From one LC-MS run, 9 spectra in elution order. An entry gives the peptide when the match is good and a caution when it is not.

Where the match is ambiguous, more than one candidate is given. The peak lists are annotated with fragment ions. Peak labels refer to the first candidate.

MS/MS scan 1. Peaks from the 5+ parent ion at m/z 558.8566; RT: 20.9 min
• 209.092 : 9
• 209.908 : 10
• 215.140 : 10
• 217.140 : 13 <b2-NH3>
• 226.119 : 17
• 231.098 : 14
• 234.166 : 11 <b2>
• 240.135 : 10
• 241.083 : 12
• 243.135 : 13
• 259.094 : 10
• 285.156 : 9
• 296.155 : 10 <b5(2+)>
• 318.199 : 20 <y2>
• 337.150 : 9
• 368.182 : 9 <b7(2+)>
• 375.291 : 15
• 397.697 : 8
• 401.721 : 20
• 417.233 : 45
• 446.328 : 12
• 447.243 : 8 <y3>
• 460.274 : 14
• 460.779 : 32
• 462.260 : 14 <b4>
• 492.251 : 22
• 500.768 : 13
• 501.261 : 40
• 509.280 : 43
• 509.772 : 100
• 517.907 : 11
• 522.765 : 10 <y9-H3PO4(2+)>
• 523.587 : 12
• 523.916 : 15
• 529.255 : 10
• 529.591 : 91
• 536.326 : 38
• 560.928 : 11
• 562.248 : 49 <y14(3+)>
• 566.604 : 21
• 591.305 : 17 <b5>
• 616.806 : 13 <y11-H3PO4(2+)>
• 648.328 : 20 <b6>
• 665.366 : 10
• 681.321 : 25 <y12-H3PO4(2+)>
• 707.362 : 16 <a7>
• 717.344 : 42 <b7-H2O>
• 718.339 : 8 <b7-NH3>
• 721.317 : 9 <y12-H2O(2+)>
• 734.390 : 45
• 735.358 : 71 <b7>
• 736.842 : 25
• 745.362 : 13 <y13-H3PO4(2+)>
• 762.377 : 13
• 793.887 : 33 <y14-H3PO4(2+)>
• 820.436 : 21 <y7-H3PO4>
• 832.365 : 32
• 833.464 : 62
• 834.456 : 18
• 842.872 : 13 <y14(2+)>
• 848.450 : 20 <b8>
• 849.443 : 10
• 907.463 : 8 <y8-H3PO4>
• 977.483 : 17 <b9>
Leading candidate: AR[+6.0201]PMEGSLEEPQETSHSGS[+79.9663]DK[+4.0251]EHR[+6.0201]
Confidence: moderate, 70%
Could also be: AR[+6.0201]PMEGSLEEPQETSHS[+79.9663]GSDK[+4.0251]EHR[+6.0201] [very weak, 25%]
The site of the modification is ambiguous.

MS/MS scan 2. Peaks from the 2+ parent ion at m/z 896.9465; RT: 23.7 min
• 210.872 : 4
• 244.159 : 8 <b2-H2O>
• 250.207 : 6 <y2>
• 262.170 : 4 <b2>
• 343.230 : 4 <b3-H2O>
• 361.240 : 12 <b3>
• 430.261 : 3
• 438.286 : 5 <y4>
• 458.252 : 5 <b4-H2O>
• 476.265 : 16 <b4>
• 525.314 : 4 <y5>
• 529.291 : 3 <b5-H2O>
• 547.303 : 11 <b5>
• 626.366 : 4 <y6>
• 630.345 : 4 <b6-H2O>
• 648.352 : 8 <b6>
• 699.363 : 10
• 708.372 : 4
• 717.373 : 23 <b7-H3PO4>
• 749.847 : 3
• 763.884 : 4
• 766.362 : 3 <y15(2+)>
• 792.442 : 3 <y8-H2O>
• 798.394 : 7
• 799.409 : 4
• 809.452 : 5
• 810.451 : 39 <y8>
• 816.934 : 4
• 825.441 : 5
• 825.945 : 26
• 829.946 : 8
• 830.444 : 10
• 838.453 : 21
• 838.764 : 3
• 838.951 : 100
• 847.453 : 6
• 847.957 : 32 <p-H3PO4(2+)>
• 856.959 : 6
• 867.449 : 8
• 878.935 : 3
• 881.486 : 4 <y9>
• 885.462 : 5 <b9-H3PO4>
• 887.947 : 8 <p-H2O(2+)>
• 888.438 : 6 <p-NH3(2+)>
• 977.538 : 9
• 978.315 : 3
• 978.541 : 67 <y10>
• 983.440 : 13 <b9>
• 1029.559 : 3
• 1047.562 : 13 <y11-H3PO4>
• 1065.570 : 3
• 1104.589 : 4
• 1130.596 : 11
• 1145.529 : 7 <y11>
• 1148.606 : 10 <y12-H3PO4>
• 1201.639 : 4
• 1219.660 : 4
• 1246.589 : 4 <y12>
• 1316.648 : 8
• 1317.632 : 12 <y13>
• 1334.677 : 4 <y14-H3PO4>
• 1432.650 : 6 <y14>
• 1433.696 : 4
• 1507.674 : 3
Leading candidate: K[+4.0251]EVDATS[+79.9663]PAPSTSSTVK[+4.0251]
Confidence: very strong, 99%
PTMs: a SILAC label on K1, phosphorylation on S7 and a SILAC label on K17; Cleavages seen: 12 of 16

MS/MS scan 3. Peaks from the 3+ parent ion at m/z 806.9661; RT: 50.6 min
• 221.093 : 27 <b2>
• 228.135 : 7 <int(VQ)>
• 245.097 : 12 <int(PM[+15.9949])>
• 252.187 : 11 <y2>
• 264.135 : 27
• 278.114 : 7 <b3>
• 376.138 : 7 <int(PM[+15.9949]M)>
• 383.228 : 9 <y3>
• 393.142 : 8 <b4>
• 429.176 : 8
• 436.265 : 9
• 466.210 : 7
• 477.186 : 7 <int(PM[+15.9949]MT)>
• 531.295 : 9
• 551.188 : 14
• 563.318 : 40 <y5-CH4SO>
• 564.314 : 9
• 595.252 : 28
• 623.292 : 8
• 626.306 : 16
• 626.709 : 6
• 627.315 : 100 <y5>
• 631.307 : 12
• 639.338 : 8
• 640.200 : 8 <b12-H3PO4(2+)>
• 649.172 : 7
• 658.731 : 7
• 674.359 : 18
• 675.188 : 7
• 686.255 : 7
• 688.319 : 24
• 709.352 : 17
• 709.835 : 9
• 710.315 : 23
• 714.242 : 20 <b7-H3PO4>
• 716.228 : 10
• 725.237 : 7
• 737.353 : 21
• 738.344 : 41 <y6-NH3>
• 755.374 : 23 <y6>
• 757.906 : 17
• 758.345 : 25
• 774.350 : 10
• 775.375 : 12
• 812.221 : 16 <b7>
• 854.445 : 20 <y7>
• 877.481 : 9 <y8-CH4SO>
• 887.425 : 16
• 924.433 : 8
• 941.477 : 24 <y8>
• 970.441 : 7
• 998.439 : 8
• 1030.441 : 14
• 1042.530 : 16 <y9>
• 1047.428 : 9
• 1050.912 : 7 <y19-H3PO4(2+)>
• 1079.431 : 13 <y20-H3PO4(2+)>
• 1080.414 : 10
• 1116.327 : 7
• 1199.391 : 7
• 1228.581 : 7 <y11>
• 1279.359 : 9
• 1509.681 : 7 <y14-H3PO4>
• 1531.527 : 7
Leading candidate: YGGDS[+79.9663]DHPS[+79.9663]DGETSVQPM[+15.9949]MTK[+4.0251]
Confidence: strong, 85%
Could also be: YGGDS[+79.9663]DHPS[+79.9663]DGETSVQPMM[+15.9949]TK[+4.0251] [very weak, 10%]
The site of the modification is ambiguous.
PTMs: phosphorylation on S5, phosphorylation on S9, oxidation on M18 and a SILAC label on K21; Cleavages seen: 12 of 20

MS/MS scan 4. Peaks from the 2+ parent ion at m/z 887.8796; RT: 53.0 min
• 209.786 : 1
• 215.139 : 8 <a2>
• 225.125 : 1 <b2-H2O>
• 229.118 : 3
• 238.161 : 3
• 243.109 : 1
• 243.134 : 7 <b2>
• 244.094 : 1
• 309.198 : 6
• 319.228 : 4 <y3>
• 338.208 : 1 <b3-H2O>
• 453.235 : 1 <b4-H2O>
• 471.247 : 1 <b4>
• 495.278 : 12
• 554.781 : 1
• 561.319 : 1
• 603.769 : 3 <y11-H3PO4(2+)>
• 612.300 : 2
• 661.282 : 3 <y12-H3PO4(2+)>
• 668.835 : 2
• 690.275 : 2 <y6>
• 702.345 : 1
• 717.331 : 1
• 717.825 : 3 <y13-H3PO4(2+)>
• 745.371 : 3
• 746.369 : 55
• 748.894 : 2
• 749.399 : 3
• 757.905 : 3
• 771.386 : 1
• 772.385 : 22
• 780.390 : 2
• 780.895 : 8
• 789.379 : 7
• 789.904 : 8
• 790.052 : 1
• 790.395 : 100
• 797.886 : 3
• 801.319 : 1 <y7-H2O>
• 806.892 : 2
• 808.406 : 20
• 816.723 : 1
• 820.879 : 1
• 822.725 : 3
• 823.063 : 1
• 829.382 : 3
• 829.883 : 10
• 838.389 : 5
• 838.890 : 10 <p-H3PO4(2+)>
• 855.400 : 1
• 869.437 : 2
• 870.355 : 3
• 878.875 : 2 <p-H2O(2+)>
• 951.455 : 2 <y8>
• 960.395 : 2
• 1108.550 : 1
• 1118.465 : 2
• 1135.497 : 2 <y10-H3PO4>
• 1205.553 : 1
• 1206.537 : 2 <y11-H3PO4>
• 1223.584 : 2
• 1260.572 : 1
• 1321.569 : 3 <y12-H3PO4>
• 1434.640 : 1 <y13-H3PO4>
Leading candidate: EIIDAS[+79.9663]DK[+4.0251]EGM[+15.9949]S[+79.9663]PAK[+4.0251]
Confidence: strong, 95%
PTMs: phosphorylation on S6, a SILAC label on K8, oxidation on M11, phosphorylation on S12 and a SILAC label on K15; Cleavages seen: 5 of 14

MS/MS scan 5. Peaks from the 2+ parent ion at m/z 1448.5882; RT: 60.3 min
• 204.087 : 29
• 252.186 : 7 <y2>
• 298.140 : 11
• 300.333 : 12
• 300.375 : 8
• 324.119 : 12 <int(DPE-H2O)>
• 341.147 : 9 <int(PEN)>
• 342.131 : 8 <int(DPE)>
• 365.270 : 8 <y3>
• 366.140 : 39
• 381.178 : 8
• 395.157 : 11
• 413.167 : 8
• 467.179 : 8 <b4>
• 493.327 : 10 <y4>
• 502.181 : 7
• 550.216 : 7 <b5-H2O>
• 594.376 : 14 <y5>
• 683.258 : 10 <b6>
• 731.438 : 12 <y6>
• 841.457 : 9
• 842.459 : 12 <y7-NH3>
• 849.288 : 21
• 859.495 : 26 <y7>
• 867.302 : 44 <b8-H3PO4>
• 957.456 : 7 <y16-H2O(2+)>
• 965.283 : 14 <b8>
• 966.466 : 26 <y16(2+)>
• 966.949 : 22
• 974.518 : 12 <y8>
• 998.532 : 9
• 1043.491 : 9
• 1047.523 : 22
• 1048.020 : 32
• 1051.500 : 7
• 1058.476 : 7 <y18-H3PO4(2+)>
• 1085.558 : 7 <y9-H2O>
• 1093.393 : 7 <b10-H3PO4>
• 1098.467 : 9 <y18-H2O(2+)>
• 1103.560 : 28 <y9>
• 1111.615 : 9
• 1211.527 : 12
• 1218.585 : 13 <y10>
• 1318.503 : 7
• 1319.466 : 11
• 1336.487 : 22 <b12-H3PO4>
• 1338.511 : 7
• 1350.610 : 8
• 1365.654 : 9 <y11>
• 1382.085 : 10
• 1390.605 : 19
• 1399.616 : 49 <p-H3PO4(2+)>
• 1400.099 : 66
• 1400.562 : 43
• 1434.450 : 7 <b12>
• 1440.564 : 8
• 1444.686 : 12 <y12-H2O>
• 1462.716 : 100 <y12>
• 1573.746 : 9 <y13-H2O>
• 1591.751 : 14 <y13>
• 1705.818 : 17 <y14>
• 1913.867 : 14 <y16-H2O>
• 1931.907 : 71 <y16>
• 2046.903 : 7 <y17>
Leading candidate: YSDTTDS[+79.9663]DPENEPFDEDQHTQITK[+4.0251]
Confidence: very strong, 98%
PTMs: phosphorylation on S7 and a SILAC label on K24; Cleavages seen: 17 of 23

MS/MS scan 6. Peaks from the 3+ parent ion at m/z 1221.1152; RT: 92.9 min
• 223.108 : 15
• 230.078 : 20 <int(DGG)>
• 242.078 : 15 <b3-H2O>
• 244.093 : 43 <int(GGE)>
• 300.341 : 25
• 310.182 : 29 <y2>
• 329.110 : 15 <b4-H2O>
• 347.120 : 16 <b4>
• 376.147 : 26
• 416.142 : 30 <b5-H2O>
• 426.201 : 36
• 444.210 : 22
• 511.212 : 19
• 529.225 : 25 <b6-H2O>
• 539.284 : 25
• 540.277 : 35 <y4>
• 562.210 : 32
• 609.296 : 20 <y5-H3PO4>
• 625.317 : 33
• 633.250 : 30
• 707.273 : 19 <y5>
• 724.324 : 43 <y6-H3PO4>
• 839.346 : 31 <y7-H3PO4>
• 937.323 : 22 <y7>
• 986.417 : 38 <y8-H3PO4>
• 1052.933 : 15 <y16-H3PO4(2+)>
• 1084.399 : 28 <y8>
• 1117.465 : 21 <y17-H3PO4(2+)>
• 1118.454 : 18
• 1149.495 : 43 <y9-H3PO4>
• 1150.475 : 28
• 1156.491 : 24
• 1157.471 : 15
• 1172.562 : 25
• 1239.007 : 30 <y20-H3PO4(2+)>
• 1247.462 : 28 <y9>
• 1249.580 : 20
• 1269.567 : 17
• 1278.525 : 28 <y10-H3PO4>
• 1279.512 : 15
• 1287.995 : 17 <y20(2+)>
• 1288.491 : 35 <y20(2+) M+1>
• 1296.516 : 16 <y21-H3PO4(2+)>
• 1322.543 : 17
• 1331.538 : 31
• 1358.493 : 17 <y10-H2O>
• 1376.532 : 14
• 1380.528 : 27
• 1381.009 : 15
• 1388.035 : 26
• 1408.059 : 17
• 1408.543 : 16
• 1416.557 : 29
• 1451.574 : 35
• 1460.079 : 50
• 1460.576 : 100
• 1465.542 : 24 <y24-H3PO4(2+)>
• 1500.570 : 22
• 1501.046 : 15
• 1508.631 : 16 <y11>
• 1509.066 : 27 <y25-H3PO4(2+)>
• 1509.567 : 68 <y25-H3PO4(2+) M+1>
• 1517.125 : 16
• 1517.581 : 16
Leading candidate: GSDSSLSGNS[+79.9663]DGGEEFC[+57.0215]EEEK[+4.0251]EYFDDS[+79.9663]TEER[+6.0201]
Confidence: weak, 60%
Could also be: GSDSSLS[+79.9663]GNSDGGEEFC[+57.0215]EEEK[+4.0251]EYFDDS[+79.9663]TEER[+6.0201] [very weak, 30%]
The site of the modification is ambiguous.

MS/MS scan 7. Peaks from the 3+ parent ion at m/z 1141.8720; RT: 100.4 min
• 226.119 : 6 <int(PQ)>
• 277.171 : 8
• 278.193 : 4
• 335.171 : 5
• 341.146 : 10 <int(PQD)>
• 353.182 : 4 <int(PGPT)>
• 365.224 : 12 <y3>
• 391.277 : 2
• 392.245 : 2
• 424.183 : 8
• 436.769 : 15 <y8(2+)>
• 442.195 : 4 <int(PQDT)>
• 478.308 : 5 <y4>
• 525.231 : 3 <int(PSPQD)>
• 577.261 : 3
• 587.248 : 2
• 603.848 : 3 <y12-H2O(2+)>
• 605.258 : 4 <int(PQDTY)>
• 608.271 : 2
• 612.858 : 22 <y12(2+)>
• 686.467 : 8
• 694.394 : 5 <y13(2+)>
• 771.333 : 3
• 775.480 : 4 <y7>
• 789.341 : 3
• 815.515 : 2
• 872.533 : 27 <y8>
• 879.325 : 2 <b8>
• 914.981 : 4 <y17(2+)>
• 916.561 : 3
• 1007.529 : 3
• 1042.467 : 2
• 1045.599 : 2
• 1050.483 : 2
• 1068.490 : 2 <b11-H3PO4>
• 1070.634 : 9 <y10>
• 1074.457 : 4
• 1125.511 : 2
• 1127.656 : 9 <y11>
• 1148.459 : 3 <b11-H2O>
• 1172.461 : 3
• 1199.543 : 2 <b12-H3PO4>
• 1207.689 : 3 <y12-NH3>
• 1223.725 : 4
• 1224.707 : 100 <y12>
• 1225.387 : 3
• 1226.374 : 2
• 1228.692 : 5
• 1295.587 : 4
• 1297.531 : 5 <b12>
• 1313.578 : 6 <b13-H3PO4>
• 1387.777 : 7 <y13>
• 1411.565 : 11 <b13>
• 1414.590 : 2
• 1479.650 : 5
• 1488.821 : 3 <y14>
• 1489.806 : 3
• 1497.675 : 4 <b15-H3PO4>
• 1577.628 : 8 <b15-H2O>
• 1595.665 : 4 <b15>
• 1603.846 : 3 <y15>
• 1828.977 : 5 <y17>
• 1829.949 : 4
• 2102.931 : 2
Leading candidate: TSSDS[+79.9663]ALHTSVMNPSPQDTYPGPTPPSILPSR[+6.0201]
Confidence: very weak, 25%
Could also be: TSS[+79.9663]DSALHTSVMNPSPQDTYPGPTPPSILPSR[+6.0201] [very weak, 20%]; T[+79.9663]SSDSALHTSVMNPSPQDTYPGPTPPSILPSR[+6.0201] [very weak, 20%]; TS[+79.9663]SDSALHTSVMNPSPQDTYPGPTPPSILPSR[+6.0201] [very weak, 20%]
The site of the modification is ambiguous.

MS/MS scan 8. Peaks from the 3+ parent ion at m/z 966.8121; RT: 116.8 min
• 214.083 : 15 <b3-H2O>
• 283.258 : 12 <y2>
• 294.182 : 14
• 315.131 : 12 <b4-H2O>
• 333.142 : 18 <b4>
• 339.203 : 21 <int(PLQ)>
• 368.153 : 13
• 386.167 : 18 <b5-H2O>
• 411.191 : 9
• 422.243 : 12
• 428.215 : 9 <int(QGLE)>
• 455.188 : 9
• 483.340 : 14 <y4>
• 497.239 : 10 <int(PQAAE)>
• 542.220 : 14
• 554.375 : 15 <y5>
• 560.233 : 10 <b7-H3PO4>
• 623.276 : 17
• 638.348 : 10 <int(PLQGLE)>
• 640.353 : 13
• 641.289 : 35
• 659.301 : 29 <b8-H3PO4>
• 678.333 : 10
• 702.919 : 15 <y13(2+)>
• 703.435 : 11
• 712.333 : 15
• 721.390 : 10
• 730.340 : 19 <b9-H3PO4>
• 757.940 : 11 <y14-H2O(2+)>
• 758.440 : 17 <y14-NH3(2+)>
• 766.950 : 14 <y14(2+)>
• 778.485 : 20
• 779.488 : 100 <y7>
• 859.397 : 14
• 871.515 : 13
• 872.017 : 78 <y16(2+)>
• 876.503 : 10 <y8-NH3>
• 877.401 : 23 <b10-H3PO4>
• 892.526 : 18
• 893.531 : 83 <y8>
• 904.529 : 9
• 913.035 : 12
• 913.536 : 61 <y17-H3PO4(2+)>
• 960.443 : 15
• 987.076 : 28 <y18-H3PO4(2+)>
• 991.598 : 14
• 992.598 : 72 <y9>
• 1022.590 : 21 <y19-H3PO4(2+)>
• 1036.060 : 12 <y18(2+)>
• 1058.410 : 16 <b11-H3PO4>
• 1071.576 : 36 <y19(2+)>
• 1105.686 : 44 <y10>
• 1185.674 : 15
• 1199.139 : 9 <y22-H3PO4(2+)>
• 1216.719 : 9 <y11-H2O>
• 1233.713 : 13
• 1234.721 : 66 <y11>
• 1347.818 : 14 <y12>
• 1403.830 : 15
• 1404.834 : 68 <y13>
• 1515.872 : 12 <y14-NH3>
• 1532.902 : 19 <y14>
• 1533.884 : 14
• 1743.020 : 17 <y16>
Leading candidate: SSGTAS[+79.9663]SVAFT[+79.9663]PLQGLEIVNPQAAEK[+4.0251]K[+4.0251]
Confidence: weak, 50%
Could also be: SSGTASS[+79.9663]VAFT[+79.9663]PLQGLEIVNPQAAEK[+4.0251]K[+4.0251] [weak, 45%]
The site of the modification is ambiguous.

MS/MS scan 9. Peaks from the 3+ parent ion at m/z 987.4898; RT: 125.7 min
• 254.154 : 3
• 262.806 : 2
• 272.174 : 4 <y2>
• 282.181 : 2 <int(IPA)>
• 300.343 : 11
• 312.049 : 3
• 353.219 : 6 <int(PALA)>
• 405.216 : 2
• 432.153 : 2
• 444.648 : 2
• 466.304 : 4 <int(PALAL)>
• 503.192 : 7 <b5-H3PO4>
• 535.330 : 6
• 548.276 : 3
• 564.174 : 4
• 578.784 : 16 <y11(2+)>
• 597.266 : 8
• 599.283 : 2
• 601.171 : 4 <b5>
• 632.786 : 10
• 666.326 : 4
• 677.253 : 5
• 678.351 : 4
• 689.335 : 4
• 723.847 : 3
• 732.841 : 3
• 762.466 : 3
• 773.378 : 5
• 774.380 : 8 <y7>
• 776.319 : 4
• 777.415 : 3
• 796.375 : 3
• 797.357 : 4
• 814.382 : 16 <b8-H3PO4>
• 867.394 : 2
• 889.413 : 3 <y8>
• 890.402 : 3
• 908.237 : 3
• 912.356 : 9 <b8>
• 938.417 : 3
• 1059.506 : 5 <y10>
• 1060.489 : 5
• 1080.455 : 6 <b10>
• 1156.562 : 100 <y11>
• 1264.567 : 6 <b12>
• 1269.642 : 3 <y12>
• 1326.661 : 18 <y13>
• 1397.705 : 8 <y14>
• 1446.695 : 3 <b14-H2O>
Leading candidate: AS[+79.9663]QSM[+15.9949]PTIPALALSVAGIPGLDEANTSPR
Confidence: weak, 55%
Could also be: ASQS[+79.9663]M[+15.9949]PTIPALALSVAGIPGLDEANTSPR [very weak, 35%]
The site of the modification is ambiguous.

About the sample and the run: This sample is of Homo sapiens origin. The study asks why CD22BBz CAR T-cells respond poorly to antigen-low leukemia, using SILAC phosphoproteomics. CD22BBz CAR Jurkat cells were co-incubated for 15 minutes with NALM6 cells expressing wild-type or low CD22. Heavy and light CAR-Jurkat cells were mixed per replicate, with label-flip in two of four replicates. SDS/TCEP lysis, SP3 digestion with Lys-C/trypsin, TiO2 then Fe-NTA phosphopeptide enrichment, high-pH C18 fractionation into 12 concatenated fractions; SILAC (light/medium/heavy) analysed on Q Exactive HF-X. The sample: strain: Jurkat (CD22BBz CAR clone) co-incubated with NALM6; material: cells; time: 15 min co-incubation; extract: phosphopeptides (TiO2 and Fe-NTA enrichment); fraction: high pH fraction 6. Peptides were generated by digestion with trypsin. Instrument: Q Exactive HF-X; fragmentation: HCD.